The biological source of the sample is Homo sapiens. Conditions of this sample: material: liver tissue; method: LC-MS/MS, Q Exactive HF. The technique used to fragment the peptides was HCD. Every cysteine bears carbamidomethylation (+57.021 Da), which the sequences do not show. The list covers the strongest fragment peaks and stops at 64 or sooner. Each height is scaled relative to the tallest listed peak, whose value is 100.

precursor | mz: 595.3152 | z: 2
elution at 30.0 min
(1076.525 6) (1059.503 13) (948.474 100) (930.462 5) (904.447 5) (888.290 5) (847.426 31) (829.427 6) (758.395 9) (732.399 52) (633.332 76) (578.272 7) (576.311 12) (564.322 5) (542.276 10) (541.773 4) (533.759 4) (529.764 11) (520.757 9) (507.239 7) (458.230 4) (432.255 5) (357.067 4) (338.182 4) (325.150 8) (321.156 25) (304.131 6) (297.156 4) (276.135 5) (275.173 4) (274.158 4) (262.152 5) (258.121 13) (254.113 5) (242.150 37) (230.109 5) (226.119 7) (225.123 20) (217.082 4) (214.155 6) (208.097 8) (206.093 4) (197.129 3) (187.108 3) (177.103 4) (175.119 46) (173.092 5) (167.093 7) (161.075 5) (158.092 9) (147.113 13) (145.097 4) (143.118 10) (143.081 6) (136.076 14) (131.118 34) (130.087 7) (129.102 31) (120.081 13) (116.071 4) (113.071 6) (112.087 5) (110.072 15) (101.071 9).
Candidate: IQTDVGGSGLSR [near certain, 99%]
Molecular formula: C48H84N16O19
Monoisotopic mass: 1188.6099 Da
Mass error: +5.0 ppm
Share of listed intensity explained: 55%
Fragment annotation:
* 175.119 = y_1
* 262.152 = y_2
* 432.255 = y_4
* 576.311 = y_6
* 633.332 = y_7
* 732.399 = y_8
* 847.426 = y_9
* 948.474 = y_10
* 1076.525 = y_11
* 242.150 = b_2
* 158.092 = y_1-NH3
* 930.462 = y_10-H2O
* 1059.503 = y_11-NH3
* 529.764 = y_11-H2O++
* 225.123 = b_2-NH3
* 214.155 = a_2
* 217.082 = internal TD
* 101.071 = Imm-Q
* 112.087 = Imm-R-NH3